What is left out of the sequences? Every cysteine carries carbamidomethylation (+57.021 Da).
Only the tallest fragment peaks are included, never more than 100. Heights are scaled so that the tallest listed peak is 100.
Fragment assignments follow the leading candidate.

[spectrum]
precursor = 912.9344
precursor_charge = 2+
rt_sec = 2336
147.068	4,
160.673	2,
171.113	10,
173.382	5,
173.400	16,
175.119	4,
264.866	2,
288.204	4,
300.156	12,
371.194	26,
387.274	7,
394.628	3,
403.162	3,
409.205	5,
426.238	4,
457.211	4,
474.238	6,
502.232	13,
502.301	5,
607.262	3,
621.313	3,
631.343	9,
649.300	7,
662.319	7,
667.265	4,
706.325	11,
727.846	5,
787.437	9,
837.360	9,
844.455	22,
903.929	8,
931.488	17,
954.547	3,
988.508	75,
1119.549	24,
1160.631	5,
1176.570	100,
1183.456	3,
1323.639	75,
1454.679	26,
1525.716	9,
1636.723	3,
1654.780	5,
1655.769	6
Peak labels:
- 175.119: y1
- 288.204: y2
- 387.274: y3
- 502.301: y4
- 631.343: y5
- 787.437: y7
- 844.455: y8
- 931.488: y9
- 988.508: y10
- 1119.549: y11
- 1176.570: y12
- 1323.639: y13
- 662.319: y13++
- 1454.679: y14
- 727.846: y14++
- 1525.716: y15
- 171.113: b2
- 300.156: b3
- 371.194: b4
- 502.232: b5
- 649.300: b6
- 706.325: b7
- 837.360: b8
- 474.238: a5
- 903.929: precursor-H2O++
Matches:
- AVEAMFGMGSGGVEDVLR, 99%
Mods: none
Elemental formula: C77H125N21O26S2
Mass error: -0.2 ppm
Cleavages seen: 15 of 17
Organism: Ferrimicrobium acidiphilum
Order not fixed by the main ion series: A1-V2, G12-V13

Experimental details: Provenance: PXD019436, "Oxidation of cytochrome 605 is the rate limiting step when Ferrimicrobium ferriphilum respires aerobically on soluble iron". Sample from Ferrimicrobium acidiphilum DSM 19497. Sample conditions: run type: fraction series; strain: DSM 19497; material: cells; fraction: basic reverse phase fraction 11. Proteolytic enzyme: trypsin. The instrument in this experiment was Orbitrap Fusion; ions were fragmented by HCD.